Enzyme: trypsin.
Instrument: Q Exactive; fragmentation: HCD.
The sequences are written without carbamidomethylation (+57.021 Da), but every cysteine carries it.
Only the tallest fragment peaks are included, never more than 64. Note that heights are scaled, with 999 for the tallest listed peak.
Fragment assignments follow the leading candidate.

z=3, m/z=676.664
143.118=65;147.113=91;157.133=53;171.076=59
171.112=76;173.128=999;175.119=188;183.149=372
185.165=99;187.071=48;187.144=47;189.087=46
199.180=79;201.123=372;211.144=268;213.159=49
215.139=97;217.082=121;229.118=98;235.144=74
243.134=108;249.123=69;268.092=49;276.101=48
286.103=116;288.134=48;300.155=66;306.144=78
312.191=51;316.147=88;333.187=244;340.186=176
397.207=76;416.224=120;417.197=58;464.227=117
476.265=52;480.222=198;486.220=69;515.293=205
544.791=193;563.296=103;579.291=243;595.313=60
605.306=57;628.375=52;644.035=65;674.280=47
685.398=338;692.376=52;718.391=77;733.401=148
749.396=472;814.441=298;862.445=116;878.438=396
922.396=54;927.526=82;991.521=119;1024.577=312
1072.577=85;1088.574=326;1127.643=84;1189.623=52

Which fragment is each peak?
- y1, 175.119
- y3, 333.187
- y4, 480.222
- y5, 579.291
- y6, 692.376
- y7, 749.396
- y8, 878.438
- y9, 991.521
- y10, 1088.574
- y10++, 544.791
- y11, 1189.623
- y11++, 595.313
- b2, 201.123
- b3, 316.147
- b4, 417.197
- y4-CH4SO, 416.224
- y5-CH4SO, 515.293
- y6-CH4SO, 628.375
- y7-CH4SO, 685.398
- y8-CH4SO, 814.441
- y9-CH4SO, 927.526
- y10-CH4SO, 1024.577
- b5-H2O, 486.220
- b7-H2O, 674.280
- b9-H2O, 922.396
- a2, 173.128
- internal GL-CO, 143.118
- internal TS-H2O, 171.076
- internal GL, 171.112
- internal PL-CO, 183.149
- internal LV-CO, 185.165
- internal EG, 187.071
- internal TS, 189.087
- internal PL, 211.144
- internal LV, 213.159
- internal LE-CO, 215.139
- internal DT, 217.082
- internal ID, 229.118
- internal LE, 243.134
- internal FT, 249.123
- internal SMG, 276.101
- internal GFT-H2O, 288.134
- internal LEG, 300.155
- internal GFT, 306.144
- internal TPL, 312.191
- internal PLE, 340.186
- internal PLEG, 397.207

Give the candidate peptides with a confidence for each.
SIDTSMGFTPLEGLVM[Oxidation]GTR - confident

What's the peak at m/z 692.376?
Peak at m/z 692.376, assigned y6: the last 6 residues (LVMGTR), charge 1+.